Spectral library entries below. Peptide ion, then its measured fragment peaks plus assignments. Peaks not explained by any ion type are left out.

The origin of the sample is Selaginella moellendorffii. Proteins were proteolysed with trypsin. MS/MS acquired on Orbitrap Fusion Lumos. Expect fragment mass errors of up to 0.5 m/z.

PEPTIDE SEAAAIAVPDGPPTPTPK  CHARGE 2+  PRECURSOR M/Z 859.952
- 586.5	30 a7
- 596.4	126 b7-H2O
- 597.3	37 b7-H2O 13C
- 614.4	128 b7
- 685.6	31 a8
- 695.6	186 b8-H2O
- 713.5	255 b8
- 714.5	81 b8 13C
- 794.7	49 y8
- 907.6	66 b10-H2O
- 1006.7	1000 y10
- 1007.7	317 y10 13C
- 1105.9	195 y11
- 1106.9	77 y11 13C
- 1176.9	199 y12 or b13
- 1290.0	58 y13
- 1476.0	33 b16
ID confidence: 0.99